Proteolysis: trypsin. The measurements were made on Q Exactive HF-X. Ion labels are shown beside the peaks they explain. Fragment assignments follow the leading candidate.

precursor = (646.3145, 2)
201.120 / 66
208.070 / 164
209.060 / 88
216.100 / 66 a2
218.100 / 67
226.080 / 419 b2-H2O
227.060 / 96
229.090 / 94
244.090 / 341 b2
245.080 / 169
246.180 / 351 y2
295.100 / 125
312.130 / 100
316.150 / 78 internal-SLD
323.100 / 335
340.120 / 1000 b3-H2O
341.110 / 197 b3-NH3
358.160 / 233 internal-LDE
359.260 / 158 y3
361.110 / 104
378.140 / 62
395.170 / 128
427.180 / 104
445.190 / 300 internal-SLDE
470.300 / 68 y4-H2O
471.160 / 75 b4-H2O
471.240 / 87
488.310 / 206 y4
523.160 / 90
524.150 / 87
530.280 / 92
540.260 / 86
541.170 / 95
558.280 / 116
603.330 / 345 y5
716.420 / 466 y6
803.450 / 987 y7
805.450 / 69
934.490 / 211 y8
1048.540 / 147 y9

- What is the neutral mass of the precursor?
  The calculation (m/z − 1.00728) × 2 returns 1290.614 Da.

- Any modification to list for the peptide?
  None.

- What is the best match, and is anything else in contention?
  ENNMSLDEIVK
Confidence: 99%

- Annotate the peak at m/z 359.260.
  You are looking at y3 at m/z 359.260, which corresponds to the last 3 residues (IVK), charge 1+.